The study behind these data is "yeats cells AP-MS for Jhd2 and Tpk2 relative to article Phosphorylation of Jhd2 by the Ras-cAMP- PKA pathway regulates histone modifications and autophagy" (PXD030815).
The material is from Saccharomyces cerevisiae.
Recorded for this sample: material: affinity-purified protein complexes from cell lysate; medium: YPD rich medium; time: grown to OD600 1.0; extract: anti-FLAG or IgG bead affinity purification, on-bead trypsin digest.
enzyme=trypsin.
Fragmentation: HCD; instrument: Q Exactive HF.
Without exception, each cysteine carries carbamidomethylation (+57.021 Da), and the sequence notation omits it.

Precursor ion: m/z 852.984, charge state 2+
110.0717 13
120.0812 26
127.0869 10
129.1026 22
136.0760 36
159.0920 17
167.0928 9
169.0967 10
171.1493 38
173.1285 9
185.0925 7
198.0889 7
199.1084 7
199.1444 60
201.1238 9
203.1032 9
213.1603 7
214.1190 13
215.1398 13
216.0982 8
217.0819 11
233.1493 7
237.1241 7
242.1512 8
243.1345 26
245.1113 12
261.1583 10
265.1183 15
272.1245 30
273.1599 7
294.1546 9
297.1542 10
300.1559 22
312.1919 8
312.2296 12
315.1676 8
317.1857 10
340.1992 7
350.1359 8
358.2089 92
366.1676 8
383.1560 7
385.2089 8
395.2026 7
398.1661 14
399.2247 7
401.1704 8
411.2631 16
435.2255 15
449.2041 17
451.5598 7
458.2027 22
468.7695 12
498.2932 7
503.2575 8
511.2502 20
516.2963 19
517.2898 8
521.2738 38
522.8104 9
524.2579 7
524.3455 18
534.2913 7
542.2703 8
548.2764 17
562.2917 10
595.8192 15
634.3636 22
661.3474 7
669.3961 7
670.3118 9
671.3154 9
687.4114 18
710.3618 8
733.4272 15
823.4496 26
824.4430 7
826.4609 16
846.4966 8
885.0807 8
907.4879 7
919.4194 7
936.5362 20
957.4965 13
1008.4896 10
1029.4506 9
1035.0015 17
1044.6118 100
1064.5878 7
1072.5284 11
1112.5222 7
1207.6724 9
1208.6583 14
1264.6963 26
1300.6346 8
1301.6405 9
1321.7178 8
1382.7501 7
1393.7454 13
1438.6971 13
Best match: VVIEGYPTIVLYPGGK
ID confidence: 99%
Modified residues: none
Molecular formula: C82H129N17O22
Intensity explained: 42%
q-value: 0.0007
Observed mass: 1703.953 Da
Peptide ends: one end was not made by the enzyme
Residues the ladder does not order: P7-I9, G14-K16
Ions assigned:
* 261.1583 = y3 +GGK
* 358.2089 = y4 +P
* 521.2738 = y5 +Y
* 634.3636 = y6 +L
* 733.4272 = y7 +V
* 1044.6118 = y10 +PTI
* 522.8104 = y10++
* 1207.6724 = y11 +Y
* 1264.6963 = y12 +G
* 1393.7454 = y13 +E
* 199.1444 = b2 +VV
* 312.2296 = b3 +I
* 498.2932 = b5 +EG
* 129.1026 = y1-H2O
* 340.1992 = y4-H2O
* 171.1493 = a2
* 300.1559 = internal IEG
* 312.1919 = internal PTI
* 350.1359 = internal EGY
* 399.2247 = internal VIEG
* 411.2631 = internal PTIV
* 524.3455 = internal PTIVL
* 687.4114 = internal PTIVLY
* 136.0760 = imm. Y